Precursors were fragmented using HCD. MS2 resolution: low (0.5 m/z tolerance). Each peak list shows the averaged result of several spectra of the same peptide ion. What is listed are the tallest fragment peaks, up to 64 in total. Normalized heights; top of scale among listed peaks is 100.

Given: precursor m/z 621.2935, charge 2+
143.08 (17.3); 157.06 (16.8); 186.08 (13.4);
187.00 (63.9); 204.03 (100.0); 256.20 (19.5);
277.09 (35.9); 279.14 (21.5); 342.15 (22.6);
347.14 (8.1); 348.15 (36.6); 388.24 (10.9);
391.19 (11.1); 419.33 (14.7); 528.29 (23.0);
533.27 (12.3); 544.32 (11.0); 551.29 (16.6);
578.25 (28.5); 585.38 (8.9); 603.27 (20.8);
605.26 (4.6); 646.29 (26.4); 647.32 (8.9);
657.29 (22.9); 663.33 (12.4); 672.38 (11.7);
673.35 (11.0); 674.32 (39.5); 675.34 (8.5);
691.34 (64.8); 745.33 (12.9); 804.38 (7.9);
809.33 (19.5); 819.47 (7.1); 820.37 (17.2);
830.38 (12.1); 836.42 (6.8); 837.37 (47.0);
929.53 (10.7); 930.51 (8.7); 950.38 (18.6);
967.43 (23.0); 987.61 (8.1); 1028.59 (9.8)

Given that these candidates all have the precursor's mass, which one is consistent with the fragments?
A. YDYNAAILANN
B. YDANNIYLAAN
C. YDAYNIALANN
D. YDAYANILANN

B; YDANNIYLAAN.

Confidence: very strong
Matched peaks: y2 204.03 | y4 388.24 | y5 551.29 | b2 279.14 | b5 578.25 | b6 691.34 | b8 967.43 | y2-H2O 186.08 | y5-H2O 533.27 | b6-NH3 674.32 | b7-H2O 836.42 | b7-NH3 837.37 | b8-NH3 950.38 | a6 663.33 | b6-NH3 iso1 675.34